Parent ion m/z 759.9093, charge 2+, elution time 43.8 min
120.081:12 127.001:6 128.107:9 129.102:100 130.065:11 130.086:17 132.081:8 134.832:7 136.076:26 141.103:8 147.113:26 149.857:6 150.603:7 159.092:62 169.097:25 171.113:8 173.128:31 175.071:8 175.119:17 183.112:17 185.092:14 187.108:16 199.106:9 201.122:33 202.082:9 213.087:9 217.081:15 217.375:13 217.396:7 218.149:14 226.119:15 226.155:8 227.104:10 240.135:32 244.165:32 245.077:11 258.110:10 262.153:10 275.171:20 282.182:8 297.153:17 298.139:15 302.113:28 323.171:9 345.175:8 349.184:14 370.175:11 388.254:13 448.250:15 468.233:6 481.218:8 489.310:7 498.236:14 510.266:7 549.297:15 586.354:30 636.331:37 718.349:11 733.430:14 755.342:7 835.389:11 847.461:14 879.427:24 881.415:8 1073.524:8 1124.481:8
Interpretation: VTVDEKNFPTLGAK (99%)
Modifications: none; Calculated mass: 1517.8090 Da; Precursor mass error: -3.2 ppm; Share of listed intensity explained: 33%; Cleavages seen: 8 of 13; Specificity: one end was not made by the enzyme
Interpreted peaks: imm(F) (120.08) | y1-H2O (129.10) | y1-NH3 (130.09) | y1 (147.11) | a2 (173.13) | b2-H2O (183.11) | b2 (201.12) | y2 (218.15) | y3 (275.17) | b3-H2O (282.18) | y4 (388.25) | y6 (586.35) | y7 (733.43) | y8 (847.46)

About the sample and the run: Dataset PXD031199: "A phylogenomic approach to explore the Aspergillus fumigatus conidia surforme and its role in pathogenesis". Recorded for this sample: material: conidial surface peptides (trypsin shaving); medium: potato dextrose agar. The enzyme used for digestion was trypsin. Run on Q Exactive HF.